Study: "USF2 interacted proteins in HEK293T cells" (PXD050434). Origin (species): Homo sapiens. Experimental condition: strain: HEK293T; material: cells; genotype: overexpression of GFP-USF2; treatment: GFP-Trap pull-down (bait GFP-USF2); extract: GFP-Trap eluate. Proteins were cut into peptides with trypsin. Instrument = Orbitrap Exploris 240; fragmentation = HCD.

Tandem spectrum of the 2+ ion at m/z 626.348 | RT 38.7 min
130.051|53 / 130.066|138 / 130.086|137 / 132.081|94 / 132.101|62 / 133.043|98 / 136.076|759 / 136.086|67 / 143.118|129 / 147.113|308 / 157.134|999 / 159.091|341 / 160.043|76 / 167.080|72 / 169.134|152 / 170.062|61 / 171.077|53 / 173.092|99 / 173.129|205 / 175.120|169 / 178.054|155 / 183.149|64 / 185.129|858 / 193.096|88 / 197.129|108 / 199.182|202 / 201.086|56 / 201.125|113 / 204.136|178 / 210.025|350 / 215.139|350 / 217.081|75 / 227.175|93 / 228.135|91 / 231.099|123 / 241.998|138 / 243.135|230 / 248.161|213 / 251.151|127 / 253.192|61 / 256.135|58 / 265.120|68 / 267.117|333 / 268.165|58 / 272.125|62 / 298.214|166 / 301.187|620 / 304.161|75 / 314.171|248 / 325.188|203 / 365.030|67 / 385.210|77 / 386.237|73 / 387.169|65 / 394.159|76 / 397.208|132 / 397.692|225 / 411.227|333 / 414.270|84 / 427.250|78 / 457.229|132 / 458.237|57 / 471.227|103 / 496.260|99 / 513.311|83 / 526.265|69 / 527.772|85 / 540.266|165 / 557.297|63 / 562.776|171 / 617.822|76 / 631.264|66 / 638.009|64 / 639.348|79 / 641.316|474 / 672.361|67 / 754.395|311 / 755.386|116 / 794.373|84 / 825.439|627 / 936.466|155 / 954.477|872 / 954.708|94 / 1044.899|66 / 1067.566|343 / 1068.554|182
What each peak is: a2 = 157.134; y8 = 954.477; b2 = 185.129; imm. Y = 136.076; y7 = 825.439; y5 = 641.316; int(IT) = 215.139; y9 = 1067.566; y3 = 411.227; y6 = 754.395; y1 = 147.113; int(IEA) = 314.171; int(IE) = 243.135; y2 = 248.161; int(LI-CO) = 199.182; b3 = 298.214; y4 = 540.266; y8-H2O = 936.466; y1-NH3 = 130.086; int(TE) = 231.099; int(IT-H2O) = 197.129; int(EA-CO) = 173.092; int(LI) = 227.175; b4 = 427.250; int(TEY) = 394.159; int(YT) = 265.120; int(EA) = 201.086
Proposed peptide: ALIEAITEYTK, firm
Modifications: none
Molecular formula: C57H94N12O19
Calculated monoisotopic mass: 1250.6758 Da
Share of listed intensity explained: 54%
Bond coverage: 9 of 10
Protein match: Diablo IAP-binding mitochondrial protein (DIABLO, Q9NR28)
Residues: 95-105
Precursor neutral mass: 1250.681 Da
Specificity: one end was not made by the enzyme
Order not shown by the fragments: A1-L2